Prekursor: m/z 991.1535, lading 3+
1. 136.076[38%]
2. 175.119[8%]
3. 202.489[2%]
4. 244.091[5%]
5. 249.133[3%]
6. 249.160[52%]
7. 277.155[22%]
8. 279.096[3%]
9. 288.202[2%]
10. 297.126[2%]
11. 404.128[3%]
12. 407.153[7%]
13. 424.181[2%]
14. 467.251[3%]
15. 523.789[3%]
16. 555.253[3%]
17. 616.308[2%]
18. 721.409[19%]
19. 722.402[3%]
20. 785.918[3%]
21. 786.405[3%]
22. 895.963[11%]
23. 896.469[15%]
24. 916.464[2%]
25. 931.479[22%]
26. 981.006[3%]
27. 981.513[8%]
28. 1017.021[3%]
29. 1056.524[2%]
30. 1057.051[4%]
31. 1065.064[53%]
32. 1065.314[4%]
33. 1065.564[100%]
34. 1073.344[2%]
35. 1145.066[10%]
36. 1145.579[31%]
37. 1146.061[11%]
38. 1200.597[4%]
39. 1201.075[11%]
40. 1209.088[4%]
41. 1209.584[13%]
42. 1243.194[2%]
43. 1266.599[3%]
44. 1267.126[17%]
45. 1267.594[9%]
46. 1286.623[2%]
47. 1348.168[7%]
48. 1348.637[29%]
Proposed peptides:
1. YIYDQC[Carbamidomethyl]PAVAGYGPIEQLPDYNRIR (confidence 0.99)
Modifications: carbamidomethylation on C6
Formula: C134H199N35O40S
Precursor mass error: +1.8 ppm
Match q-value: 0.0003
Source protein: Cytochrome b-c1 complex subunit 1, mitochondrial (UQCRC1, P31930)
Position in protein: 448-472
Precursor neutral mass: 2970.439 Da
Stretches of unproven order: Y1-I2, P7-A8, G11-Y12, G13-Q17, P19-D20, Y21-R23
Annotated peaks:
y1	175.119
y2	288.202
y5	721.409
y7++	467.251
y8++	523.789
y13++	785.918
y15++	895.963
y16++	931.479
y17++	981.006
y19++	1065.064
y20++	1145.066
y21++	1209.088
y22++	1266.599
y23++	1348.168
b2	277.155
b4	555.253
y7-NH3	916.464
y10-NH3	1286.623
y21-NH3++	1200.597
a2	249.160
internal DQ	244.091
internal YD	279.096
internal YDQ	407.153
imm(Y)	136.076
y15++ 13C	896.469
y19++ 13C	1065.564

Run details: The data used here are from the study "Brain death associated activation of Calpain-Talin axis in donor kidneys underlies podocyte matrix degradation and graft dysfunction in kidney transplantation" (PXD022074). This one is from Homo sapiens. Experimental condition: run type: fraction series; material: kidney cortex biopsy, pooled; fraction: gel slice 14. Peptides were produced with trypsin as the protease. The measurements were made on Q Exactive HF.